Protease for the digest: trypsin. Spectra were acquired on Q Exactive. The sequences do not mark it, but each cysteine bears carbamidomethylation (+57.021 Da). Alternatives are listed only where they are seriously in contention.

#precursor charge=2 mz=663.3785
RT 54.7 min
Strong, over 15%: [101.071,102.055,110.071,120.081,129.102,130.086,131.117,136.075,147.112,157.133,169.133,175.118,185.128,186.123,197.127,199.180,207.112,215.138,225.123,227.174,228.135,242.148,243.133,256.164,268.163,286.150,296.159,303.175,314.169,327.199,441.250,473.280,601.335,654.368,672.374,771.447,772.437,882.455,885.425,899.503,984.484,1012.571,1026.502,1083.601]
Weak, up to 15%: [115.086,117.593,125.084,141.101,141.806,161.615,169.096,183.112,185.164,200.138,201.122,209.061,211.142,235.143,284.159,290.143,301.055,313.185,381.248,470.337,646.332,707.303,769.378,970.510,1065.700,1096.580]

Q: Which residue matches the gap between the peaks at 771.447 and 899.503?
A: The two peaks differ by 128.056; this matches glutamine (Q), residue mass 128.059.

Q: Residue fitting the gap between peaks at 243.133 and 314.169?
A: The match is alanine (A): gap 71.036, residue mass 71.037.

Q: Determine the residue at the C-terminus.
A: Residue: arginine (R).

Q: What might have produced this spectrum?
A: ELAIQVAQAVQR
Est. probability: 0.99

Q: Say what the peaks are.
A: {"899.503": "y8", "771.447": "y7", "175.118": "y1", "672.374": "y6", "314.169": "b3", "215.138": "a2", "243.133": "b2", "296.159": "b3-H2O", "242.148": "internal IQ", "157.133": "internal LA-CO", "286.150": "y2-NH3", "185.128": "internal LA", "101.071": "imm. Q", "1012.571": "y9", "473.280": "y4", "601.335": "y5", "225.123": "b2-H2O", "303.175": "y2", "654.368": "precursor-H2O(2+)", "102.055": "a1", "313.185": "internal AIQ"}

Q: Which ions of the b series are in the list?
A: b2 and b3.

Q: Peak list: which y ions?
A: y1, y2, y4, y5, y6, y7, y8 and y9.

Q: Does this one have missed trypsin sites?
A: None.